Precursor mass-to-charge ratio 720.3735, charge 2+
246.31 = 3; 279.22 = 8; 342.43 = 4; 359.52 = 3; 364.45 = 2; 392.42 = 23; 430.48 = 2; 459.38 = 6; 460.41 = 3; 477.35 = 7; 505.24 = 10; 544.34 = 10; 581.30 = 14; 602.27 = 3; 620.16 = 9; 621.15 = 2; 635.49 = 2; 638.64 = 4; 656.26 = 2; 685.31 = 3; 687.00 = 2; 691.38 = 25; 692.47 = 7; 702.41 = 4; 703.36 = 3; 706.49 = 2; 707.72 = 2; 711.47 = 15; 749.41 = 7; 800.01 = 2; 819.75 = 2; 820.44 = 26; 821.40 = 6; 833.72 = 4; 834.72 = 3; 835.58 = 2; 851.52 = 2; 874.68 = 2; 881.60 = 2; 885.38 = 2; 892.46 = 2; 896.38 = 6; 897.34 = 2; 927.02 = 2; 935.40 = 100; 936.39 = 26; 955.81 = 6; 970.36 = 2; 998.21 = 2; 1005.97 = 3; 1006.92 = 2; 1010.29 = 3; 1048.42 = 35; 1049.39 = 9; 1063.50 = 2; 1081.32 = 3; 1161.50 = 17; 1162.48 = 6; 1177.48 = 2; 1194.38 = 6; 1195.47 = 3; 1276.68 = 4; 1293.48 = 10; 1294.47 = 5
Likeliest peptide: YDLLDEFNALVK, 99%
Calculated mass: 1438.7344 Da | Precursor error: -1.4 ppm | Intensity explained: 82% | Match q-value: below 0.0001 | Protein's organism: Bemisia tabaci | Observed mass: 1438.732 Da
Fragment assignments: y(2) (246.31); y(5) (544.34); y(6) (691.38); y(7) (820.44); y(8) (935.40); y(9) (1048.42); y(10) (1161.50); y(10)²⁺ (581.30); b(2) (279.22); b(3) (392.42); b(4) (505.24); b(5) (620.16); b(6) (749.41); b(7) (896.38); b(8) (1010.29); b(9) (1081.32); b(10) (1194.38); b(11) (1293.48); b(5)-H2O (602.27); b(9)-H2O (1063.50); b(10)-NH3 (1177.48); a(4) (477.35); p-H2O²⁺ (711.47); b(5)+i (621.15); y(6)+i (692.47); y(7)+i (821.40); b(7)+i (897.34); y(8)+i (936.39); y(9)+i (1049.39); y(10)+i (1162.48); b(10)+i (1195.47); b(11)+i (1294.47)

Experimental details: Biological source: Bemisia tabaci. Sample conditions: material: whole adult insects; medium: cotton seedlings. Proteins were proteolysed with trypsin. The peptides were measured on LTQ Orbitrap Velos. Low-resolution MS/MS; allow 0.5 m/z on fragment masses.